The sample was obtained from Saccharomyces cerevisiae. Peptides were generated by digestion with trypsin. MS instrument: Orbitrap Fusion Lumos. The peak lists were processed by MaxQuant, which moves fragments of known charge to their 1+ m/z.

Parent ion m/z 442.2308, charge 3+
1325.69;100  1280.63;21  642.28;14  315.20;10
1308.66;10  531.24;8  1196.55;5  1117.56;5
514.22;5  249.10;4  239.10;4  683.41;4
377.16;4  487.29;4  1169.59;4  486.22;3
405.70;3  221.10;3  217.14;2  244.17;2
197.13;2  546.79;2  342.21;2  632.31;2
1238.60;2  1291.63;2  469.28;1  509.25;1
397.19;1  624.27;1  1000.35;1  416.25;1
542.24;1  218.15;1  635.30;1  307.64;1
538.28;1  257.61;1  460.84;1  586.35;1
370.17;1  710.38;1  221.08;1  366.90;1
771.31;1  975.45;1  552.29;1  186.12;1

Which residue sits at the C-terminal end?
Lysine, K.

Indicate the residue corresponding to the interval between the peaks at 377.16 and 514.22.
The observed gap, 137.06, agrees with the residue mass of histidine (H), 137.06.

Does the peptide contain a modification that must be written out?
Yes. Modification(s): cyclisation to pyroglutamate on the N-terminus.

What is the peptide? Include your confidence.
- (-17.03)-QHQHQPVATPAK, high

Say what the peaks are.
{"y2": 218.15, "a2": 221.10, "b2": 249.10, "b4 2+": 257.61, "y3": 315.20, "y7 2+": 342.21, "b6 2+": 370.17, "b3": 377.16, "y4": 416.25, "y5-H2O": 469.28, "a4": 486.22, "y5": 487.29, "b4": 514.22, "int HQHQ": 531.24, "y6": 586.35, "b5": 642.28, "y7": 683.41}

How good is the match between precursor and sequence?
The calculated m/z comes out at 442.2301, for an error of +1.6 ppm.